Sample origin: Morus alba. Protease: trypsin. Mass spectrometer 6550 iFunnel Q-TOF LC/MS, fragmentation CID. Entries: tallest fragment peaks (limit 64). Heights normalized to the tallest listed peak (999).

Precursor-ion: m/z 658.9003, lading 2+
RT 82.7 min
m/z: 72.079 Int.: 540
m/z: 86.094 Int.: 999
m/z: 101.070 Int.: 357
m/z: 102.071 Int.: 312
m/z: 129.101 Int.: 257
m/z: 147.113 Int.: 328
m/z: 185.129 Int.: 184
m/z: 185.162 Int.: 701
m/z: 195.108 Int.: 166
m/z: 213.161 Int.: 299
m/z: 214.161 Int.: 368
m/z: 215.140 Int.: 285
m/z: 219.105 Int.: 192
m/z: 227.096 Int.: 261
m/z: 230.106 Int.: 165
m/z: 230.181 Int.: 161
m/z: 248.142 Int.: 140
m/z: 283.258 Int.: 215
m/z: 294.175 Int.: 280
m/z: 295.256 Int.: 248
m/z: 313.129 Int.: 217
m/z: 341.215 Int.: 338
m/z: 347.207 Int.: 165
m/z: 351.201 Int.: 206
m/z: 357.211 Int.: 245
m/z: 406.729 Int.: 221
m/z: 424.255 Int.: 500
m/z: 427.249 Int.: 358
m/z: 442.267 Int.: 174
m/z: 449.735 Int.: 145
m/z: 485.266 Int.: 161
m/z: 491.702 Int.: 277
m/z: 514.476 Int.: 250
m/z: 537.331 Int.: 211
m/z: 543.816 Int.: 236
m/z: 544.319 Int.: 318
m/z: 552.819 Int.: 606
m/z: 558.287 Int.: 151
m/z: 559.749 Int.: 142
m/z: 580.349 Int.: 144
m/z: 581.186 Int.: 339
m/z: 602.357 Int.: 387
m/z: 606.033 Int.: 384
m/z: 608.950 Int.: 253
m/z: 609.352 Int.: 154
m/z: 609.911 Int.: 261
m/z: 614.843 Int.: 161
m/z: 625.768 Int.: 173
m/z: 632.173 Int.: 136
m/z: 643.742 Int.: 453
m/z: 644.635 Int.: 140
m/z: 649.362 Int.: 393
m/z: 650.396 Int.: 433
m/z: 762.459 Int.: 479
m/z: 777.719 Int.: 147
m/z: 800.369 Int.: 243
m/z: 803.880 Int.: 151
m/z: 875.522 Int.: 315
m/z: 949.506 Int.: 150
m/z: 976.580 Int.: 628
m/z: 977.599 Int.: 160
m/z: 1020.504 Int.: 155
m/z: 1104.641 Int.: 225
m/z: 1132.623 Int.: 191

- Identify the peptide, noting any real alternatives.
  IVQTILNLAGFK
Estimated probability: 0.99

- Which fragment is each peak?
  72.079,imm. V
86.094,imm. L/I
101.070,imm. Q
129.101,y1-H2O
147.113,y1
185.129,int(LA)
185.162,a2
213.161,b2
215.140,int(TI)
341.215,b3
351.201,y3
424.255,b4-H2O
442.267,b4
537.331,b5-H2O
543.816,y10-H2O++
544.319,y10-NH3++
552.819,y10++
602.357,y11++
649.362,y6
650.396,parent-NH3++
762.459,y7
875.522,y8
976.580,y9
1104.641,y10

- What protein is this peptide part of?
  30S ribosomal protein S5 (L484_025882, W9R2K0, Morus notabilis), residues 445 to 456.

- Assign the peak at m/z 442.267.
  What appears at m/z 442.267 is b4, namely the first 4 residues (IVQT), charge 1+.

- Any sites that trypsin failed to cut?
  Missed cleavages: none.

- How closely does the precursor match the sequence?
  Theoretical m/z 658.9005; mass error -0.2 ppm.